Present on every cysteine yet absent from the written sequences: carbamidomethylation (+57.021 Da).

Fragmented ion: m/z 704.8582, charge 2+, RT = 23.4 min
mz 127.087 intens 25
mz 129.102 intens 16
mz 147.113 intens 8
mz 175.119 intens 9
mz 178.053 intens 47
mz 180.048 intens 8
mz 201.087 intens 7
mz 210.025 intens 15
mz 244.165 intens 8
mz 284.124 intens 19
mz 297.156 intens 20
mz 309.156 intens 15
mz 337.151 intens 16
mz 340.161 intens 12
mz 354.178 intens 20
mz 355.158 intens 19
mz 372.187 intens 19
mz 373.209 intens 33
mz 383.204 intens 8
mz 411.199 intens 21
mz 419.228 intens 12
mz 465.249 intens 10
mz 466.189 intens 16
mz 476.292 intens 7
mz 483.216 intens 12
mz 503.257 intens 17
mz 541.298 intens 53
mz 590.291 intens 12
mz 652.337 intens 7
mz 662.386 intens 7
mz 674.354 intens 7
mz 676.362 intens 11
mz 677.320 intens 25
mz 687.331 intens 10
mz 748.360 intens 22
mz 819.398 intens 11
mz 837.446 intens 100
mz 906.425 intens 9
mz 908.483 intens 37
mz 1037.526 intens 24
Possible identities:
#1 EAK(+43.01)EAPAQPAPEK | 90%
Modified residues: carbamylation on K3
Formula: C60H97N17O22
Calculated monoisotopic mass: 1407.6994 Da
Precursor mass error: +1.7 ppm
Intensity explained: 52%
Backbone bonds with an ion: 7 of 12
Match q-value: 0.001
Source protein: Splicing factor 3A subunit 2 (SF3A2, Q15428)
Species: Homo sapiens
Precursor neutral mass: 1407.702 Da
Peak labels: y1+ (147.11), y3+ (373.21), y5+ (541.30), y8+ (837.45), y8++ (419.23), y9+ (908.48), y10+ (1037.53), b2+ (201.09), b3+ (372.19), y1-H2O+ (129.10), b3-H2O+ (354.18), b3-NH3+ (355.16), b4-H2O+ (483.22), int(PAQ) (297.16), int(PAQPA) (465.25)

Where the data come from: This sample is of Homo sapiens origin. Digestion enzyme: trypsin. Fragmentation was carried out by HCD, with Q Exactive HF as the instrument.